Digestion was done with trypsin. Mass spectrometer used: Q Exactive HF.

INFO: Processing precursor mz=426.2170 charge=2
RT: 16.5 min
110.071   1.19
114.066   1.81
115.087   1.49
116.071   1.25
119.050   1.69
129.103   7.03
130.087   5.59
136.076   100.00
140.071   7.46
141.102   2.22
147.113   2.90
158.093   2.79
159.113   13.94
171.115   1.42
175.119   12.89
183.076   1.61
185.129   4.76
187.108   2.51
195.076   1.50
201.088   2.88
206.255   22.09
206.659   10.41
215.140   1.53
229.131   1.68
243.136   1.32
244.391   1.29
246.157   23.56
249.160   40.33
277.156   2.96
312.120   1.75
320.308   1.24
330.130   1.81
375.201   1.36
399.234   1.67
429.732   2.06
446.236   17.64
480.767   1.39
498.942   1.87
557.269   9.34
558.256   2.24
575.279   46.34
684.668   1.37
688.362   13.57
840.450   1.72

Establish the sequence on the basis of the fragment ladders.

With a charge of 2+, the precursor at m/z 426.2170 amounts to 850.419 Da as a neutral molecule.

Beginning at water plus a proton (19.018), read the y ions from the C-terminus:
y1 175.119: +156.101 = R
y2 246.157: +71.038 = A
y3 375.201: +129.044 = E
y4 446.236: +71.035 = A
y5 575.279: +129.043 = E
y6 688.362: +113.083 = L/I
Gap between the last y ion and the whole peptide (MH+): 163.06 = Y

With a calculated mass of 850.418 Da, YLEAEAR is the matched peptide. The masses do not tell L from I, so that choice is not read from the ladders.

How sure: very strong
Interpreted peaks:
m/z 136.076: imm(Y)
m/z 158.093: y1-NH3
m/z 175.119: y1
m/z 183.076: internal EA-H2O
m/z 201.088: internal EA
m/z 215.140: internal LE-CO
m/z 229.131: y2-NH3
m/z 243.136: internal LE
m/z 246.157: y2
m/z 249.160: a2
m/z 277.156: b2
m/z 312.120: internal EAE-H2O
m/z 330.130: internal EAE
m/z 375.201: y3
m/z 446.236: y4
m/z 557.269: y5-H2O
m/z 558.256: y5-NH3
m/z 575.279: y5
m/z 688.362: y6